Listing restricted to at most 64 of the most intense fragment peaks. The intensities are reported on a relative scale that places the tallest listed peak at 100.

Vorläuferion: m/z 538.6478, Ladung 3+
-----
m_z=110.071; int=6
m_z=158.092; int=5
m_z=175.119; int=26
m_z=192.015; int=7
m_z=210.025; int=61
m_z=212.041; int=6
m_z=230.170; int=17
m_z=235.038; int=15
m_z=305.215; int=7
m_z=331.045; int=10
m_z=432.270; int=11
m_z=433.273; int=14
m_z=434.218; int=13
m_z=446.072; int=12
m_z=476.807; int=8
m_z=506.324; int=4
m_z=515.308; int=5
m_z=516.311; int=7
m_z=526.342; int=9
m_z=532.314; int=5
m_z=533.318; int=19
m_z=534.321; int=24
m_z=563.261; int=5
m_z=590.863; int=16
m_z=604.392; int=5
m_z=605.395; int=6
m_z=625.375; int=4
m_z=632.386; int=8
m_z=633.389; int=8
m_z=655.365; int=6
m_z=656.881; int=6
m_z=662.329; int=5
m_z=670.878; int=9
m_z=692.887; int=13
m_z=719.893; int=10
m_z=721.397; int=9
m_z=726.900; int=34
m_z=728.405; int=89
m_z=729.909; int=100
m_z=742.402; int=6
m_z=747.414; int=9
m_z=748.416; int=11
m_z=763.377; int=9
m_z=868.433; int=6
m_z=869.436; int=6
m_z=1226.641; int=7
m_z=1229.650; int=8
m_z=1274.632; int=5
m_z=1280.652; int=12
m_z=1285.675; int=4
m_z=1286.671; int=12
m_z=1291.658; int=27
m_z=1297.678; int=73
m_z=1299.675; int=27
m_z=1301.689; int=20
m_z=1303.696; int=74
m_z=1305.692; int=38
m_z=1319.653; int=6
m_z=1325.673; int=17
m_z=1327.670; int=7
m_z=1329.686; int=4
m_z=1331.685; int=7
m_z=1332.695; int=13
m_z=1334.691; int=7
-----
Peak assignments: y1 175.119, y3 434.218, y4 563.261, y5 662.329, y6 763.377, b3++ 476.807, b4++ 526.342, b5++ 590.863, b6++ 670.878, y1-NH3 158.092, cleaved tag 305.215
Likeliest peptide: [+304.2071]-NK[+304.2071]TVEC[+57.0215]VR (prob. 90%)
Mods: a TMTpro tag on the N-terminus, a TMTpro tag on K2 and carbamidomethylation on C6 | Calculated mass: 1612.9216 Da | Cleavages seen: 6 of 7 | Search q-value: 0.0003 | Measured neutral mass: 1612.922 Da | Order not fixed by the main ion series: N1-K2

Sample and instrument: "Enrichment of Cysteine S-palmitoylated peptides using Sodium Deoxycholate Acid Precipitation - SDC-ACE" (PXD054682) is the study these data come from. The study's record names Acyrthosiphon pisum and Mus musculus. Recorded for this sample: material: tissue membrane protein fraction (pooled TMT mix of six tissues); tmt channels: kidney, heart, brain, liver, brown adipose tissue, white adipose tissue (2 replicates each), tissue mixture; extract: SDC-ACE enriched de-palmitoylated peptides; method: TMTpro labelling, high pH RP fractionation, Orbitrap Exploris 480, HCD; fraction: high pH fraction 05. Protein cleavage by trypsin. MS/MS fragmentation: HCD.